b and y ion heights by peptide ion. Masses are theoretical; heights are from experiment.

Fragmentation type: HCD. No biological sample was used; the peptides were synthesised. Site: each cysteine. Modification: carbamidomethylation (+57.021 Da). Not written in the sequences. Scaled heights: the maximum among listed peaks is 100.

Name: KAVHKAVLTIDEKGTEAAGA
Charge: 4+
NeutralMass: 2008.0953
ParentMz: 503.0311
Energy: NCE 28
ms2:
  147.076: 100  # y2
  200.139: 3  # b2
  218.114: 11  # y3
  282.684: 2  # b5(2+)
  289.151: 1  # y4
  299.208: 4  # b3
  318.203: 2  # b6(2+)
  367.737: 11  # b7(2+)
  424.279: 27  # b8(2+)
  436.267: 14  # b4
  474.803: 27  # b9(2+)
  531.345: 19  # b10(2+)
  564.362: 2  # b5
  574.325: 20  # b16(3+)
  588.859: 12  # b11(2+)
  598.004: 41  # b17(3+)
  603.995: 1  # y18(3+)
  621.683: 12  # b18(3+)
  640.690: 5  # b19(3+)
  653.380: 10  # b12(2+)
  717.427: 4  # b13(2+)
  734.467: 6  # b7
  745.938: 2  # b14(2+)
  796.462: 2  # b15(2+)
  847.551: 5  # b8
  860.983: 9  # b16(2+)
  896.502: 16  # b17(2+)
  948.599: 2  # b9
  1176.710: 2  # b11

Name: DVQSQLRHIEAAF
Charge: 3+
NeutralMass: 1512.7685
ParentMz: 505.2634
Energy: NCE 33
ms2:
  166.086: 100  # y1
  215.103: 14  # b2
  237.123: 11  # y2
  308.160: 1  # y3
  343.161: 5  # b3
  414.222: 2  # b7(2+)
  422.227: 1  # y7(2+)
  430.193: 1  # b4
  482.752: 29  # b8(2+)
  539.294: 15  # b9(2+)
  550.287: 1  # y5
  558.252: 2  # b5
  586.315: 3  # y10(2+)
  603.815: 67  # b10(2+)
  639.333: 55  # b11(2+)
  650.344: 9  # y11(2+)
  674.852: 12  # b12(2+)
  827.437: 6  # b7
  843.447: 2  # y7
  956.531: 1  # y8
  964.496: 9  # b8

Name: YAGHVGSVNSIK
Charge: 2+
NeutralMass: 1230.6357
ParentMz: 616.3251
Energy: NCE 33
ms2:
  147.113: 33  # y1
  235.108: 11  # b2
  260.197: 11  # y2
  292.129: 3  # b3
  347.229: 9  # y3
  429.188: 43  # b4
  443.214: 5  # b9(2+)
  461.272: 10  # y4
  470.764: 35  # y9(2+)
  486.730: 7  # b10(2+)
  499.275: 45  # y10(2+)
  528.257: 31  # b5
  534.793: 29  # y11(2+)
  560.340: 5  # y5
  585.278: 7  # b6
  647.372: 7  # y6
  672.310: 4  # b7
  704.394: 100  # y7
  771.378: 8  # b8
  885.421: 8  # b9
  940.521: 7  # y9
  972.453: 16  # b10
  997.543: 15  # y10
  1085.537: 5  # b11

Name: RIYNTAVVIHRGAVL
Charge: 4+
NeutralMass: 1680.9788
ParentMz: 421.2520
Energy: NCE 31
ms2:
  132.102: 96  # y1
  231.170: 15  # y2
  270.192: 93  # b2
  326.698: 23  # y6(2+)
  383.240: 29  # y7(2+)
  417.251: 13  # y12(3+)
  432.774: 35  # y8(2+)
  433.256: 88  # b3
  482.309: 45  # y9(2+)
  515.330: 26  # y5
  517.827: 25  # y10(2+)
  547.299: 100  # b4
  568.351: 11  # y11(2+)
  648.346: 25  # b5
  652.389: 77  # y6
  765.473: 73  # y7
  864.541: 34  # y8

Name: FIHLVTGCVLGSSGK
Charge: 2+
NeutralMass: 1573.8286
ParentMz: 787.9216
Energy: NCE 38
ms2:
  147.113: 12  # y1
  204.134: 18  # y2
  261.160: 1  # b2
  291.166: 17  # y3
  378.198: 15  # y4
  398.219: 100  # b3
  435.220: 40  # y5
  511.303: 17  # b4
  548.304: 27  # y6
  610.371: 7  # b5
  647.372: 8  # y7
  657.845: 3  # y13(2+)
  711.419: 1  # b6
  807.403: 4  # y8
  864.424: 10  # y9
  928.471: 4  # b8
  965.472: 21  # y10
  1027.539: 3  # b9
  1064.541: 20  # y11
  1177.625: 8  # y12
  1314.683: 3  # y13

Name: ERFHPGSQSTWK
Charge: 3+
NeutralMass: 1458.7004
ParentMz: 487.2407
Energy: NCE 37
ms2:
  147.113: 26  # y1
  285.643: 6  # b4(2+)
  286.151: 20  # b2
  333.192: 17  # y2
  334.169: 1  # b5(2+)
  362.680: 9  # b6(2+)
  397.196: 9  # y7(2+)
  406.196: 6  # b7(2+)
  433.219: 14  # b3
  434.240: 8  # y3
  445.722: 12  # y8(2+)
  470.225: 10  # b8(2+)
  513.741: 6  # b9(2+)
  521.272: 9  # y4
  570.278: 100  # b4
  649.330: 3  # y5
  667.331: 1  # b5
  724.353: 4  # b6
  736.362: 10  # y6
  793.384: 32  # y7
  811.385: 3  # b7
  890.437: 6  # y8
  939.443: 2  # b8